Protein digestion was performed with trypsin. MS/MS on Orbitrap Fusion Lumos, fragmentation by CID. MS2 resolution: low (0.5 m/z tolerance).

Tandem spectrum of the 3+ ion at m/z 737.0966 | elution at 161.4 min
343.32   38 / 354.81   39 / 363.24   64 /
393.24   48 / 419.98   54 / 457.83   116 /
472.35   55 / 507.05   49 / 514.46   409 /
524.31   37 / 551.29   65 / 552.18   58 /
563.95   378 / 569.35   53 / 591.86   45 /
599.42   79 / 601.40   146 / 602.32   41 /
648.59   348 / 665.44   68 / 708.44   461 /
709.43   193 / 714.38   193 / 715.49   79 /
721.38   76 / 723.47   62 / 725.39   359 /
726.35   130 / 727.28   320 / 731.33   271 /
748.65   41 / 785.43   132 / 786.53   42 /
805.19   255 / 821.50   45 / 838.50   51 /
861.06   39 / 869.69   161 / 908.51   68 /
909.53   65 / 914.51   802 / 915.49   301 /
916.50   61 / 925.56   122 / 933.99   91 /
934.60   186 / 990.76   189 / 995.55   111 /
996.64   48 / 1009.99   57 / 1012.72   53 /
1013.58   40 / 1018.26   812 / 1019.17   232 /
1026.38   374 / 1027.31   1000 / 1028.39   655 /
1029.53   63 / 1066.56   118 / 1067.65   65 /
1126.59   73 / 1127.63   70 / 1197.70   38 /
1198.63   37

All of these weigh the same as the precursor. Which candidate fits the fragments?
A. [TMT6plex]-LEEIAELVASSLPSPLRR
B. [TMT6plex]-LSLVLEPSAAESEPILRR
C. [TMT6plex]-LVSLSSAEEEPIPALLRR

The answer is [TMT6plex]-LEEIAELVASSLPSPLRR, option A.

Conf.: 0.99
Fragment assignments:
343.32	b1
363.24	y6 2+
457.83	b6 2+
472.35	b2
514.46	b7 2+
524.31	y4-NH3
563.95	b8 2+
591.86	y11 2+
599.42	b9 2+
601.40	b3
602.32	b3 isotope
648.59	y12 2+
714.38	b4
715.49	b4 isotope
725.39	y6
726.35	y6 isotope
731.33	prec-H2O 3+
748.65	y14 2+
785.43	b5
786.53	b5 isotope
805.19	y15 2+
821.50	y7-NH3
838.50	y7
869.69	y16 2+
908.51	y8-NH3
914.51	b6
915.49	b6 isotope
925.56	y8
933.99	y17 2+
995.55	y9-NH3
996.64	y9-NH3 isotope
1018.26	b17 2+
1066.56	y10-NH3
1067.65	y10-NH3 isotope
1126.59	b8
1197.70	b9